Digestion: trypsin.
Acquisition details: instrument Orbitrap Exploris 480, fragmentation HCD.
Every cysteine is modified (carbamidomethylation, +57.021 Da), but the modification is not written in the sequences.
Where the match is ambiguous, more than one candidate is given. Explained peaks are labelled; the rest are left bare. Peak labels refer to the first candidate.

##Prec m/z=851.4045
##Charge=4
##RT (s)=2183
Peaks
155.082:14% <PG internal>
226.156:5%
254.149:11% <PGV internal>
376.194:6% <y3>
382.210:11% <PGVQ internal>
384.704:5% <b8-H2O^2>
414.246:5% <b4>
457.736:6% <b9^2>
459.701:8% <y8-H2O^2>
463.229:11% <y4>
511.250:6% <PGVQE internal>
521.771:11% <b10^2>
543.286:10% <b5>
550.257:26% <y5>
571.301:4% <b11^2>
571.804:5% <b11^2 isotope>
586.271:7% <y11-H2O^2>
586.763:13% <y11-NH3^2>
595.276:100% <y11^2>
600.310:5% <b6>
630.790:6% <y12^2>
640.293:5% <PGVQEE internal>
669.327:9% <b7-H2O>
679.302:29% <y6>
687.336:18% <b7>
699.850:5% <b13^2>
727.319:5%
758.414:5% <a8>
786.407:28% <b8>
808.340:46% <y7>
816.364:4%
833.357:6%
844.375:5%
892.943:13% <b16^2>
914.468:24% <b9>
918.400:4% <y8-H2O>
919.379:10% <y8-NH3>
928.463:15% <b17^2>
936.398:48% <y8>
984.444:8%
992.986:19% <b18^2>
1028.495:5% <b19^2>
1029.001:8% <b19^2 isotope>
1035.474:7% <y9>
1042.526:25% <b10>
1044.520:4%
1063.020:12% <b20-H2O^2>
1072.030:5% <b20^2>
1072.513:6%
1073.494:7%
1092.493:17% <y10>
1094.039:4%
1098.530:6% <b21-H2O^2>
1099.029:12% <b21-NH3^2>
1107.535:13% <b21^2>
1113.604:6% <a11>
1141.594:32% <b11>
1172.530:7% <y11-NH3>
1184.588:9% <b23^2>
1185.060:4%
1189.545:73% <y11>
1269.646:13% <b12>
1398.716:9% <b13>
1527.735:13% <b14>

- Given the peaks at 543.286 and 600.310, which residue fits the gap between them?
  The step is 57.024; glycine (G) has residue mass 57.021 and matches it.

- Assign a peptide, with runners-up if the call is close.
  RGTVEGSVQQVQEEKEAEASAPGVQEESSSNR
Match probability: 99%

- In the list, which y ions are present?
  y3, y4, y5, y6, y7, y8, y9, y10, y11 and y12.